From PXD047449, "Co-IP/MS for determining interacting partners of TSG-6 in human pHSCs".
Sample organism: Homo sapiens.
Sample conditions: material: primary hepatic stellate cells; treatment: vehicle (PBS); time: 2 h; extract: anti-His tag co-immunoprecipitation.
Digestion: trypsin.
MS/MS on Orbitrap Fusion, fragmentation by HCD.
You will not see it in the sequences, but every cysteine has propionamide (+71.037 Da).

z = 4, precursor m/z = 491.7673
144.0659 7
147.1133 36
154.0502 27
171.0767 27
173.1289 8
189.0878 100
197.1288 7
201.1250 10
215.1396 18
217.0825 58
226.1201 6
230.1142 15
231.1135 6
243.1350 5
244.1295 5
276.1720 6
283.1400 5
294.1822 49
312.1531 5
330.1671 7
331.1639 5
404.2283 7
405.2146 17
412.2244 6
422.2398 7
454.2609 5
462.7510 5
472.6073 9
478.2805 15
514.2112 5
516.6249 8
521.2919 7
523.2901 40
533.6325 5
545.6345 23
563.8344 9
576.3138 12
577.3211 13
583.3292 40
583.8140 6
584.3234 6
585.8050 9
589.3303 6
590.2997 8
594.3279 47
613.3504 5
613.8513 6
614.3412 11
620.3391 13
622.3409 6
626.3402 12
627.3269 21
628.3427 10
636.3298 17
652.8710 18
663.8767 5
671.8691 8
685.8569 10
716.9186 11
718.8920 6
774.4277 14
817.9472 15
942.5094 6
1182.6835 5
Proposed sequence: SELSDKKRPETVATQFK, high, 99%
Modified residues: none
Theoretical neutral mass: 1963.0375 Da
Measured neutral mass: 1963.040 Da
Order taken from the database: K7-P9
Annotation: 147.1133 (y1), 294.1822 (y2), 422.2398 (y3), 523.2901 (y4), 594.3279 (y5), 652.8710 (y11++), 716.9186 (y12++), 478.2805 (y12+++), 774.4277 (y13++), 516.6249 (y13+++), 817.9472 (y14++), 545.6345 (y14+++), 583.3292 (y15+++), 626.3402 (y16+++), 217.0825 (b2), 330.1671 (b3), 521.2919 (b9++), 585.8050 (b10++), 636.3298 (b11++), 276.1720 (y2-H2O), 404.2283 (y3-H2O), 405.2146 (y3-NH3), 576.3138 (y5-H2O), 312.1531 (b3-H2O), 514.2112 (b5-H2O), 627.3269 (b11-H2O++), 189.0878 (a2), 173.1289 (internal LS-CO), 201.1250 (internal LS), 215.1396 (internal EL-CO), 230.1142 (internal TQ), 243.1350 (internal EL), 244.1295 (internal DK), 331.1639 (internal SDK)